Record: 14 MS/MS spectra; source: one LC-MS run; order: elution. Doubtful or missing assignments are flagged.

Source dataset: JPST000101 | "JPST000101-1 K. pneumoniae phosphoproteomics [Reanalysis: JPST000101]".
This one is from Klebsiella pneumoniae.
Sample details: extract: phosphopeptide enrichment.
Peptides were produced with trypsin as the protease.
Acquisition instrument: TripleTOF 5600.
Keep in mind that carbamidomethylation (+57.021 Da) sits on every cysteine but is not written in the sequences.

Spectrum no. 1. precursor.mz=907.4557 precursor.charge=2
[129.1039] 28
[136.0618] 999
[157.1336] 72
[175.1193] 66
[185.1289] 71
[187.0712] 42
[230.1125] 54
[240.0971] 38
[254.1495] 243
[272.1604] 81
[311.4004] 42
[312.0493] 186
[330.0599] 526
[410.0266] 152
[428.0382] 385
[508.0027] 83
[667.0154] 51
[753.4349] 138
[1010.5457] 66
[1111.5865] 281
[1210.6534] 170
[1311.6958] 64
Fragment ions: 175.1193 (y_1 +R) | 753.4349 (y_7) | 1010.5457 (y_9 +QE) | 1111.5865 (y_10 +T) | 1210.6534 (y_11 +V) | 1311.6958 (y_12 +T)
Peptide call: SGEQTTVTQESVAAHLR (confidence 0.90)

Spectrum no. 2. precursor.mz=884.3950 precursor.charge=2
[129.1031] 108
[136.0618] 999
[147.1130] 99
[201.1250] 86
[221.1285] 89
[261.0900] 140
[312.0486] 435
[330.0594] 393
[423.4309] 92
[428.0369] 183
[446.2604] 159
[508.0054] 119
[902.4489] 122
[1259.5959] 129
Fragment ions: 147.1130 (y_1 +K) | 446.2604 (y_4 +DAL) | 902.4489 (y_8) | 1259.5959 (y_11 +NNE) | 261.0900 (b_2 +ME) | 129.1031 (y_1-H2O)
Peptide call: METFNNENDQVDALK (confidence 0.90)

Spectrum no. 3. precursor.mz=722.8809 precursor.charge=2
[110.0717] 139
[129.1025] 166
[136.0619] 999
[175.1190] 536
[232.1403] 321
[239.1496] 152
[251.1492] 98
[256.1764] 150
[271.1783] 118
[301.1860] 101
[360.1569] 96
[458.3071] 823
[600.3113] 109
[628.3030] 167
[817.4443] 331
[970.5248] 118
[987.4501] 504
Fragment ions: 175.1190 (y_1 +R) | 458.3071 (y_4 +VAL) | 256.1764 (b_2 +VR) | 628.3030 (b_5 +ENE) | 987.4501 (b_8 +PFD) | 271.1783 (y_2-NH3) | 239.1496 (b_2-NH3) | 600.3113 (a_5) | 360.1569 (PFD internal)
Peptide call: VRENEPFDVALR (confidence 0.90)

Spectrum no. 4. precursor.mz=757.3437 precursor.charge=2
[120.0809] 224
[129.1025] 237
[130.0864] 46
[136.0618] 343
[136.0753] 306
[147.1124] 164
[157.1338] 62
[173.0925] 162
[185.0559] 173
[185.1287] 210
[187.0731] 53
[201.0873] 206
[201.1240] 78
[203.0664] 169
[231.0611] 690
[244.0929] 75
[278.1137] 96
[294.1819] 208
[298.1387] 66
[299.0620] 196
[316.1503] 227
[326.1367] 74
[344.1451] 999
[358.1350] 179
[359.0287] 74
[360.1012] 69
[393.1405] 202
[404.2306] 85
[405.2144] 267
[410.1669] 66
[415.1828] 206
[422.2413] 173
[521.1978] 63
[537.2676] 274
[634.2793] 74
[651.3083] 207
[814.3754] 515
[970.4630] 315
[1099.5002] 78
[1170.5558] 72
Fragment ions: 147.1124 (y_1 +K) | 294.1819 (y_2 +F) | 422.2413 (y_3 +Q) | 537.2676 (y_4 +D) | 651.3083 (y_5 +N) | 814.3754 (y_6 +Y) | 970.4630 (y_8 +GV) | 1099.5002 (y_9 +E) | 1170.5558 (y_10 +A) | 231.0611 (b_2 +DD) | 344.1451 (b_3 +L) | 415.1828 (b_4 +A) | 129.1025 (y_1-H2O) | 130.0864 (y_1-NH3) | 404.2306 (y_3-H2O) | 405.2144 (y_3-NH3) | 634.2793 (y_5-NH3) | 326.1367 (b_3-H2O) | 203.0664 (a_2) | 316.1503 (a_3) | 157.1338 (LA-CO internal) | 173.0925 (AE-CO internal) | 185.1287 (LA internal) | 187.0731 (EG internal) | 201.0873 (AE internal) | 244.0929 (DQ internal) | 278.1137 (YN internal) | 358.1350 (NDQ internal) | 393.1405 (YND internal) | 521.1978 (YNDQ internal) | 120.0809 (immonium F) | 136.0753 (immonium Y)
Peptide call: DDLAEGVYNDQFK (confidence 0.99)

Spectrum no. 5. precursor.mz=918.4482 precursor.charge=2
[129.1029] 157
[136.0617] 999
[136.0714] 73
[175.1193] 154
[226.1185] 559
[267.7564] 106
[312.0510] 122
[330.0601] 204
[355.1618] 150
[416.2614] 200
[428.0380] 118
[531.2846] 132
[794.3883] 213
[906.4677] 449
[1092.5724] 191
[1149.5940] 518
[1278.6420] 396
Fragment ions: 175.1193 (y_1 +R) | 416.2614 (y_3 +QI) | 531.2846 (y_4 +D) | 906.4677 (y_7 +IFD) | 1092.5724 (y_9 +SV) | 1149.5940 (y_10 +G) | 1278.6420 (y_11 +E) | 226.1185 (PQ internal) | 355.1618 (PQE internal)
Peptide call: FANPQEGSVIFDDQIR (confidence 0.90)

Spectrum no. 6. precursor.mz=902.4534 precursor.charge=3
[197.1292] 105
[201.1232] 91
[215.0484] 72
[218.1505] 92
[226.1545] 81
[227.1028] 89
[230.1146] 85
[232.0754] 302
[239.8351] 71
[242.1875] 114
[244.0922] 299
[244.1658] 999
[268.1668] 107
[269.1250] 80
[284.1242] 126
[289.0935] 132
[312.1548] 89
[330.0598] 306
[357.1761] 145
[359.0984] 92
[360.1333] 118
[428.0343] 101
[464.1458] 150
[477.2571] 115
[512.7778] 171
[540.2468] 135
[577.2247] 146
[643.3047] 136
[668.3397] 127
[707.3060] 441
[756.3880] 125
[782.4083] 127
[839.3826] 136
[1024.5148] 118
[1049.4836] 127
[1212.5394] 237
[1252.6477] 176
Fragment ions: 244.1658 (y_2 +PK) | 707.3060 (y_6) | 1049.4836 (y_9 +TQL) | 1212.5394 (y_10 +Y) | 477.2571 (b_9²⁺) | 512.7778 (b_10²⁺ +A) | 1252.6477 (b_12 +LD) | 226.1545 (y_2-H2O) | 643.3047 (y_6-CH4SO) | 756.3880 (y_7-CH4SO) | 268.1668 (b_3-H2O) | 284.1242 (PEG internal) | 357.1761 (LDQ internal) | 464.1458 (SNM[+15.9949]D internal)
Peptide call: ATLKPEGQQALDQLYTQLSNM[+15.9949]DPK (confidence 0.90)

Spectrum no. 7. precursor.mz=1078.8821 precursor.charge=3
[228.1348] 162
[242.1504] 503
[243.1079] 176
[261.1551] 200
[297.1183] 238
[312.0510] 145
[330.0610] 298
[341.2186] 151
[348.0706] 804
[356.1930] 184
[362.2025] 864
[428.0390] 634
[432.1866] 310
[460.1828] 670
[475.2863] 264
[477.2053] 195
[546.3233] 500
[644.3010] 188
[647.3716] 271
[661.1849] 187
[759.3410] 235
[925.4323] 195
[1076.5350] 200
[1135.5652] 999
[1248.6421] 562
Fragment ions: 261.1551 (y_2 +NK) | 362.2025 (y_3 +T) | 475.2863 (y_4 +L) | 546.3233 (y_5 +A) | 647.3716 (y_6 +T) | 1135.5652 (y_11) | 1248.6421 (y_12 +L) | 477.2053 (b_4) | 297.1183 (b_3-NH3) | 460.1828 (b_4-NH3) | 644.3010 (b_6-NH3) | 228.1348 (NI internal) | 242.1504 (IQ internal) | 243.1079 (QN internal) | 341.2186 (QLV internal) | 356.1930 (QNI internal)
Peptide call: QQGYLANTEASGAQNIQLVLSTDNATALTNK (confidence 0.90)

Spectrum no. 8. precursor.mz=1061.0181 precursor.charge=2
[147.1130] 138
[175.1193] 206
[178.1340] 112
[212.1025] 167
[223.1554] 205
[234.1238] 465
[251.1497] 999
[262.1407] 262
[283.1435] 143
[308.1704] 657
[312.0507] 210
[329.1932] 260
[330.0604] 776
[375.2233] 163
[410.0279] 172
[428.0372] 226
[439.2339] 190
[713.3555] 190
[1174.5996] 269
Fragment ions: 147.1130 (y_1 +K) | 262.1407 (y_2 +D) | 375.2233 (y_3 +L) | 251.1497 (b_2 +LH) | 308.1704 (b_3 +G) | 223.1554 (a_2)
Peptide call: LHGWFYDIETGDIQALDK (confidence 0.90)

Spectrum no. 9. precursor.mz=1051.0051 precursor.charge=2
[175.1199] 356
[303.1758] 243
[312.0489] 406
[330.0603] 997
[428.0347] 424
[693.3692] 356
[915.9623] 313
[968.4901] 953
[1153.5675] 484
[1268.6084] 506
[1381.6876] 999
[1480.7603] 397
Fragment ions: 175.1199 (y_1 +R) | 303.1758 (y_3 +AG) | 693.3692 (y_7) | 968.4901 (y_9 +FQ) | 1153.5675 (y_11 +NA) | 1268.6084 (y_12 +D) | 1381.6876 (y_13 +I) | 1480.7603 (y_14 +V)
Peptide call: ADFTDAVIDNAFQGGYIAGR (confidence 0.90)

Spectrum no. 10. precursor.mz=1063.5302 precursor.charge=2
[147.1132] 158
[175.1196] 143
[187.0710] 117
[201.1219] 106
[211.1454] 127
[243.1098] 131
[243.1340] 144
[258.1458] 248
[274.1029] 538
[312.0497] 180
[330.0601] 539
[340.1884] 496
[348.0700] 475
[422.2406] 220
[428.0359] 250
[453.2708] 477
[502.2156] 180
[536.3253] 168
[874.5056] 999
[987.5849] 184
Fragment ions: 147.1132 (y_1 +K) | 422.2406 (y_3 +FQ) | 874.5056 (y_7) | 987.5849 (y_8 +L) | 274.1029 (b_3 +SGE) | 502.2156 (b_5 +LD) | 258.1458 (y_2-NH3) | 187.0710 (GE internal) | 211.1454 (LP internal) | 243.1098 (NQ internal) | 243.1340 (EL internal) | 340.1884 (PIE internal) | 453.2708 (LPIE internal)
Peptide call: SGELDMTYNQLPIELFQK (confidence 0.90)

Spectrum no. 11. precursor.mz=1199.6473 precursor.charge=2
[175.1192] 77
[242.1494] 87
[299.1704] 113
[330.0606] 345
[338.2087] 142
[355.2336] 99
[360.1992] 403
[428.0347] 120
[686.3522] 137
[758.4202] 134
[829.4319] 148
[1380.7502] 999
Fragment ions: 175.1192 (y_1 +R) | 360.1992 (y_3 +AN) | 758.4202 (y_7) | 1380.7502 (y_13) | 242.1494 (b_2 +QL) | 355.2336 (b_3 +L) | 338.2087 (b_3-NH3) | 686.3522 (b_6-NH3) | 299.1704 (LAN internal)
Peptide call: QLLANYESVPNNIIAAIVDANR (confidence 0.90)

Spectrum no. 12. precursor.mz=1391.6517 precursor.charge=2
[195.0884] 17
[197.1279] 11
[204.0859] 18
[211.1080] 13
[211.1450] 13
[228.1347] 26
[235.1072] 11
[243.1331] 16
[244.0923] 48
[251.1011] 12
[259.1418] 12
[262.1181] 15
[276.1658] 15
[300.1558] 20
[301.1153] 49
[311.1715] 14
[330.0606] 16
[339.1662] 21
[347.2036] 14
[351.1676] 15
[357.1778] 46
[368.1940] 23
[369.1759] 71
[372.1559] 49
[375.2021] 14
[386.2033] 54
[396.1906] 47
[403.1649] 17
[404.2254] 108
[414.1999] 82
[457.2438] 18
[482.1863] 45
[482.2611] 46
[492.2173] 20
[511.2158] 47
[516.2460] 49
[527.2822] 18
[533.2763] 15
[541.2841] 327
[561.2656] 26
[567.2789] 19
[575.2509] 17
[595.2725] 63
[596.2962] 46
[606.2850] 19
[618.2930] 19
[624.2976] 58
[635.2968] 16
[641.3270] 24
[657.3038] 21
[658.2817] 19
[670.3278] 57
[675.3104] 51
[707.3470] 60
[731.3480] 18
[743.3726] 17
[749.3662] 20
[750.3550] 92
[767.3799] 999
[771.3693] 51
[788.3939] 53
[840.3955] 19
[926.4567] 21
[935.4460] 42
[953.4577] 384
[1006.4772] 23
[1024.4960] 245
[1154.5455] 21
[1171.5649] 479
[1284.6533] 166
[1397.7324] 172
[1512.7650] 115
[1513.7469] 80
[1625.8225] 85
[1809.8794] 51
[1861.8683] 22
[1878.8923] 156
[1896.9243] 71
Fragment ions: 276.1658 (y_2 +TR) | 347.2036 (y_3 +A) | 404.2254 (y_4 +G) | 541.2841 (y_5 +H) | 670.3278 (y_6 +E) | 767.3799 (y_7 +P) | 953.4577 (y_8 +W) | 1024.4960 (y_9 +A) | 1171.5649 (y_10 +F) | 1284.6533 (y_11 +I) | 1397.7324 (y_12 +L) | 1512.7650 (y_13 +D) | 228.1347 (b_3 +LGG) | 414.1999 (b_5 +GE) | 527.2822 (b_6 +L) | 641.3270 (b_7 +N) | 788.3939 (b_8 +F) | 259.1418 (y_2-NH3) | 749.3662 (y_7-H2O) | 750.3550 (y_7-NH3) | 935.4460 (y_8-H2O) | 1006.4772 (y_9-H2O) | 1154.5455 (y_10-NH3) | 1809.8794 (y_16-H3PO4) | 1896.9243 (y_17-H3PO4) | 396.1906 (b_5-H2O) | 624.2976 (b_7-NH3) | 771.3693 (b_8-NH3) | 1513.7469 (b_15-H3PO4) | 386.2033 (a_5) | 195.0884 (HG internal) | 235.1072 (FS internal) | 243.1331 (EL internal) | 244.0923 (GGE internal) | 262.1181 (NF internal) | 300.1558 (GEL internal) | 301.1153 (GGGE internal) | 339.1662 (ELN-H2O internal) | 357.1778 (ELN internal) | 375.2021 (LNF internal) | 492.2173 (PEHGA internal)
Peptide call: LGGGELNFSS[+79.9663]DIDLIFAWPEHGATR (confidence 0.80) / LGGGELNFS[+79.9663]SDIDLIFAWPEHGATR (confidence 0.15)
These differ only in where the modification sits.

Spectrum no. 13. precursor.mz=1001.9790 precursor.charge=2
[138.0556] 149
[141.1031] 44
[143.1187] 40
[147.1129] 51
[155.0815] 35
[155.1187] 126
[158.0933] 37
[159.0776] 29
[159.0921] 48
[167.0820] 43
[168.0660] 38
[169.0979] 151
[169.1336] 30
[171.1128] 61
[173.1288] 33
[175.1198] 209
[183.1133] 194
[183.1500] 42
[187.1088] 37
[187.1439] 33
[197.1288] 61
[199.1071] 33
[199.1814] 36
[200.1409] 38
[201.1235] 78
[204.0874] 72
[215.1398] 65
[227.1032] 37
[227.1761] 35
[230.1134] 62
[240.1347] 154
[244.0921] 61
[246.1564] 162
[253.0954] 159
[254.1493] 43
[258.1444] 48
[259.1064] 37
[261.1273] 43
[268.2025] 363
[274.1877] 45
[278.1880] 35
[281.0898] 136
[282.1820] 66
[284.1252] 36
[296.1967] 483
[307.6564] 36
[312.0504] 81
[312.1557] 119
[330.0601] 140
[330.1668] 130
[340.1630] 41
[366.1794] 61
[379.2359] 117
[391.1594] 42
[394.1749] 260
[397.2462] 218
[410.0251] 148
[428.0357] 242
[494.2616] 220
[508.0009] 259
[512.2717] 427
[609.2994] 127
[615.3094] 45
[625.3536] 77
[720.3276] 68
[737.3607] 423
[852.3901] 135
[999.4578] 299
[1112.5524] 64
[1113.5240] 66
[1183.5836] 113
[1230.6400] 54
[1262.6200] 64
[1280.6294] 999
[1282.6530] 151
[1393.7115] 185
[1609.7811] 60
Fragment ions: 175.1198 (y_1 +R) | 246.1564 (y_2 +A) | 609.2994 (y_5 +FSE) | 737.3607 (y_6 +Q) | 852.3901 (y_7 +D) | 999.4578 (y_8 +F) | 1112.5524 (y_9 +I) | 1183.5836 (y_10 +A) | 1280.6294 (y_11 +P) | 1393.7115 (y_12 +L) | 1609.7811 (y_14 +TD) | 281.0898 (b_2 +S[+79.9663]L) | 394.1749 (b_3 +I) | 158.0933 (y_1-NH3) | 720.3276 (y_6-NH3) | 1262.6200 (y_11-H2O) | 183.1133 (b_2-H3PO4) | 296.1967 (b_3-H3PO4) | 397.2462 (b_4-H3PO4) | 512.2717 (b_5-H3PO4) | 625.3536 (b_6-H3PO4) | 253.0954 (a_2) | 366.1794 (a_3) | 141.1031 (PA-CO internal) | 169.0979 (PA internal) | 187.1439 (IT-CO internal) | 197.1288 (IT-H2O internal) | 199.1814 (LI-CO internal) | 215.1398 (IT internal) | 227.1761 (LI internal) | 244.0921 (DQ internal) | 282.1820 (LPA internal) | 312.1557 (ITD-H2O internal) | 330.1668 (ITD internal) | 391.1594 (FDQ internal)
Peptide call: S[+79.9663]LITDLPAIFDQFSEAR (confidence 0.99)

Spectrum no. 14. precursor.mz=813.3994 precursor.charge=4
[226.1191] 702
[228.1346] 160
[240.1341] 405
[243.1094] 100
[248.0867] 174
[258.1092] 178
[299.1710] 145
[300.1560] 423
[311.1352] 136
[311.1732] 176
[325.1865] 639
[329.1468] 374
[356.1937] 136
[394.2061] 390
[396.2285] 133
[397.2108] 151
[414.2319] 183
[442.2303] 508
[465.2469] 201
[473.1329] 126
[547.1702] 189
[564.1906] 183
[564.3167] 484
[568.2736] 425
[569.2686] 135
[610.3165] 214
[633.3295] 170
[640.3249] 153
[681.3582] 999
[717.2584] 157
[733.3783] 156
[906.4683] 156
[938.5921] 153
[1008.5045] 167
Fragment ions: 248.0867 (y_2 +ND) | 564.1906 (y_6) | 329.1468 (b_4) | 442.2303 (b_5 +L) | 610.3165 (b_7 +PA) | 681.3582 (b_8 +A) | 906.4683 (b_10 +PQ) | 311.1352 (b_4-H2O) | 228.1346 (GLG internal) | 240.1341 (PAA internal) | 243.1094 (NAG internal) | 258.1092 (AGE internal) | 299.1710 (ANL internal) | 300.1560 (GEL internal) | 325.1865 (PQV internal) | 356.1937 (LNAG internal) | 397.2108 (GELP internal) | 465.2469 (PAAPQ internal) | 564.3167 (PAAPQV internal)
Peptide call: AAGELPAAPQVSVEEASANLAELLNAGLGGSDND (confidence 0.60)